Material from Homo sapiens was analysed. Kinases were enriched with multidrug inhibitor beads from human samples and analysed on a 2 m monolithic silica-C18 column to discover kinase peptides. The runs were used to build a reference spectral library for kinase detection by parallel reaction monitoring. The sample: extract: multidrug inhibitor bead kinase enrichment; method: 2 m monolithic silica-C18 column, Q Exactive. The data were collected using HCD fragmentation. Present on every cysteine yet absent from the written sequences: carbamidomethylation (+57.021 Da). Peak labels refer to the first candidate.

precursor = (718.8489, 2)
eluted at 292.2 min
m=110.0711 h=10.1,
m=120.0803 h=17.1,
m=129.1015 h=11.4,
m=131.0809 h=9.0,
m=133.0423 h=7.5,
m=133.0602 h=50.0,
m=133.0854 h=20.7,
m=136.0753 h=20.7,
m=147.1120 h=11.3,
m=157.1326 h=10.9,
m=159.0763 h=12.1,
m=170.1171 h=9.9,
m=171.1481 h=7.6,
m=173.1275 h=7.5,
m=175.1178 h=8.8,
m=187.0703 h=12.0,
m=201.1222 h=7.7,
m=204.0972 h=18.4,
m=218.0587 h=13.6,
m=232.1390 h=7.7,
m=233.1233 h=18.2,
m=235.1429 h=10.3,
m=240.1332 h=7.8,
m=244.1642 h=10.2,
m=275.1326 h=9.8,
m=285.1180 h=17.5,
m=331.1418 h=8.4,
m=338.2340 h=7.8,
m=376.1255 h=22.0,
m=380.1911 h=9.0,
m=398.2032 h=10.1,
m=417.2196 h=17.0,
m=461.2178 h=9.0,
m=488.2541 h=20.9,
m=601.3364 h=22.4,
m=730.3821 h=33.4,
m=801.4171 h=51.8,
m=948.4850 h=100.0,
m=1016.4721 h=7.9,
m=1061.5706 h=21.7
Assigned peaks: y1+ at 175.1178, y2+ at 232.1390, y4+ at 417.2196, y5+ at 488.2541, y6+ at 601.3364, y7+ at 730.3821, y8+ at 801.4171, y9+ at 948.4850, y10+ at 1061.5706, b2+ at 159.0763, b4+ at 376.1255, a2+ at 131.0809, internal-GC at 218.0587, internal-GCI at 331.1418, F immonium at 120.0803, C(cam) immonium at 133.0423
Proposed sequence: SAGCIFAELANAGR
Estimated confidence: firm, 99%
Mods: only the fixed ones; Chemical formula: C60H97N19O20S; Calculated mass: 1435.6878 Da; Mass error: -3.2 ppm; From protein: Cyclin-dependent kinase 5 (CDK5, Q00535); Taxon: Homo sapiens; Stretches of unproven order: S1-A2, G3-C4, N11-A12